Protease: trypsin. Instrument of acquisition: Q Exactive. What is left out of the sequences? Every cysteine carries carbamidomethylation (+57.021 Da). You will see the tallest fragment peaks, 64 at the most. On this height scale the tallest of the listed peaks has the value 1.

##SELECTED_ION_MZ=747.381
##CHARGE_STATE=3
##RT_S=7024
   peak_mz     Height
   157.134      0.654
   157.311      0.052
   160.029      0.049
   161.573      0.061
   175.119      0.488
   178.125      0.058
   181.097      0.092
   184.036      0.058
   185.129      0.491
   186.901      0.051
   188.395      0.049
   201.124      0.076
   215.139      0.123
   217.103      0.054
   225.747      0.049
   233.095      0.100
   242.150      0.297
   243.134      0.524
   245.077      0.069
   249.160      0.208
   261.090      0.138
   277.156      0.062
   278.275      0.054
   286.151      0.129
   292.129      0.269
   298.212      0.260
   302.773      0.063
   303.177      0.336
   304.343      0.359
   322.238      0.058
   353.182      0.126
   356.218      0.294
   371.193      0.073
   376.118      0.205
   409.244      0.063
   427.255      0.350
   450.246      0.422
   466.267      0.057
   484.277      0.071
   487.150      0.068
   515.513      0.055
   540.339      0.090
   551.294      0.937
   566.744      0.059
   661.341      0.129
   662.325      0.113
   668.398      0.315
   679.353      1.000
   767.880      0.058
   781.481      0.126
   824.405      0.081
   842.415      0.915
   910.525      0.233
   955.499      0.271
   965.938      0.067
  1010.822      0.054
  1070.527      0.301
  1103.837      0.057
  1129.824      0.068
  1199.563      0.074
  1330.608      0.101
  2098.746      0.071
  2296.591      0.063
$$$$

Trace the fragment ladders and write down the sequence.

For the precursor at m/z 747.381 in charge state 3+, the neutral mass is 2239.121 Da.

y ladder, starting at 19.018 for water plus a proton, read from the C-terminus:
y1 175.119: +156.101 = R
y2 303.177: +128.058 = Q
y3 450.246: +147.069 = F
y4 551.294: +101.048 = T
y5 679.353: +128.059 = Q
y6 842.415: +163.062 = Y
y7 955.499: +113.084 = L/I
y8 1070.527: +115.028 = D
y9 1199.563: +129.036 = E
y10 1330.608: +131.045 = M
Beyond the last y ion, up to the whole peptide (MH+): 909.52 = residues not identified by this step

b ladder (N-terminus first), start = proton (1.007):
b2 185.129: +184.122 = possibly A + L/I (order not shown)
b3 298.212: +113.083 = L/I
b4 427.255: +129.043 = E
b5 540.339: +113.084 = L/I
b6 668.398: +128.059 = Q
b7 781.481: +113.083 = L/I
b8 910.525: +129.044 = E

The steps fix [gap 184.122]LELQLEMEDLYQTFQR, where a mass stands for residues that they leave open. L = Leu or Ile.

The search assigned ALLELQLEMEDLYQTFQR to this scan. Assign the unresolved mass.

Gap 184.122 -> AL (184.121)
Peptide mass: 2239.119 Da (calculated).

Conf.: 0.99
Fragment assignments: 157.134 a2+, 175.119 y1+, 185.129 b2+, 215.139 int LE-CO, 233.095 int EM-CO, 242.150 int LQ, 243.134 int LE, 245.077 int ED, 249.160 int LY-CO, 261.090 int EM, 277.156 int LY, 286.151 y2-NH3+, 292.129 int YQ, 298.212 b3+, 303.177 y2+, 353.182 int ELQ-H2O, 356.218 int LLE, 371.193 int ELQ, 376.118 int MED, 409.244 b4-H2O+, 427.255 b4+, 450.246 y3+, 484.277 int LELQ, 540.339 b5+, 551.294 y4+, 661.341 y5-H2O+, 662.325 y5-NH3+, 668.398 b6+, 679.353 y5+, 781.481 b7+, 824.405 y6-H2O+, 842.415 y6+, 910.525 b8+, 955.499 y7+, 1070.527 y8+, 1199.563 y9+, 1330.608 y10+